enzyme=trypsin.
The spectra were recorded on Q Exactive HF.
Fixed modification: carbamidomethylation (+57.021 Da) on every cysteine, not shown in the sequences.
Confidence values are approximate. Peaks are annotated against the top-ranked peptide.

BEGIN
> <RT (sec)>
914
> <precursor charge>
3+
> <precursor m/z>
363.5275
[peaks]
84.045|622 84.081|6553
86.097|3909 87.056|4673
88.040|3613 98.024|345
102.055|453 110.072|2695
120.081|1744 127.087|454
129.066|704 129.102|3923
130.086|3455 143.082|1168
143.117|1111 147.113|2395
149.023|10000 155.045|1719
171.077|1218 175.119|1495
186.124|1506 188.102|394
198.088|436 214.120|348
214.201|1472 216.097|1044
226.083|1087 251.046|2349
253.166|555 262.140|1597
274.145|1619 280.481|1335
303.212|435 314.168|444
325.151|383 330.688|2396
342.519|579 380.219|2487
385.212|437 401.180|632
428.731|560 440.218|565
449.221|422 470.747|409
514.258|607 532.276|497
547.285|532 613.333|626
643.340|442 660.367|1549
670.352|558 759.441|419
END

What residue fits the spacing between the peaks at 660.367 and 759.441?
Gap: 99.074 | Match: valine (V) | Residue mass: 99.068

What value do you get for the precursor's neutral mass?
The calculation (m/z − 1.00728) × 3 returns 1087.561 Da.

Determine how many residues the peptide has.
The peptide has 9 residues.

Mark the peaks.
Imm-E-18 (84.045); Imm-K-17 (84.081); Imm-L/I (86.097); a1 (87.056); Imm-D (88.040); Imm-E (102.055); y1-18 (129.102); y1-17 (130.086); y1 (147.113); a2 (188.102); b2-18 (198.088); b2 (216.097); y2 (262.140); y4^2 (274.145); y5^2 (330.688); y6^2 (380.219); int(RED) (401.180); y7-17^2 (428.731); y4 (547.285); y5-17 (643.340); y5 (660.367); y6 (759.441)

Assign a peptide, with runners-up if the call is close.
{"NTNVLREDK": "99%"}

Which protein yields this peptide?
NTR domain-containing protein (DPMN_187031, A0A9D4DN93), residues 378 to 386 (other genes whose proteins hold it: 2).

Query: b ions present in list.
b2.

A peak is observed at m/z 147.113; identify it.
The peak at m/z 147.113 is assigned to y1, which represents the last residue (K), charge 1+.

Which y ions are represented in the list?
y1, y2, y4, y5 and y6.